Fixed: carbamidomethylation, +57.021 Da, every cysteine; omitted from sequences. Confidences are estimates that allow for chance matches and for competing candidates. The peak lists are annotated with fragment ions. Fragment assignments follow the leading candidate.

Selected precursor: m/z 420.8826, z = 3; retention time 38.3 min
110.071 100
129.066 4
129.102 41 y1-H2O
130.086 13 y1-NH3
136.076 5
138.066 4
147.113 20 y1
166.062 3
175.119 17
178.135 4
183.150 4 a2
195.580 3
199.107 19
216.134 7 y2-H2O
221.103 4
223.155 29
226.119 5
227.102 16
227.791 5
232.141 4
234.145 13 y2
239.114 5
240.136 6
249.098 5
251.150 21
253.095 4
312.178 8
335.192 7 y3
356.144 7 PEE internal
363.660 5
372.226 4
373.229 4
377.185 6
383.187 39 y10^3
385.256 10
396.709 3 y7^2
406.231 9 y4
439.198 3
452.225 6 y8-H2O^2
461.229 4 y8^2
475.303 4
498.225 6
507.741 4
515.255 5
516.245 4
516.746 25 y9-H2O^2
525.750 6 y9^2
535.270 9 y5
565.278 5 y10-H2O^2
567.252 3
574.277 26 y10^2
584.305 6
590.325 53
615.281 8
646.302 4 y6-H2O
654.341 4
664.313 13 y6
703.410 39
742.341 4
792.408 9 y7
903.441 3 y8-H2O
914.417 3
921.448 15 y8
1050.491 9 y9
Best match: LPEEKEEATSK
Probability correct: 99%
Chemical formula: C53H89N13O22
Calculated mass: 1259.6245 Da
Precursor error: +1.2 ppm
Intensity explained: 40%
Cleavages seen: 10 of 10
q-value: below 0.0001
Organism: Mus musculus
Neutral mass: 1259.626 Da
Order not shown by the fragments: none

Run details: The sample was obtained from Mus musculus. The study asks how changes in global protein synthesis rates alter protein degradation and dilution rates in mammalian cells. It combines live-cell imaging and modelling with label-free proteomics of mouse fibroblasts (NIH/3T3) and mouse embryonic stem cells (CGR8) treated with cycloheximide or DMSO vehicle. Enzyme: trypsin. MS/MS on Orbitrap Exploris 480, fragmentation by HCD.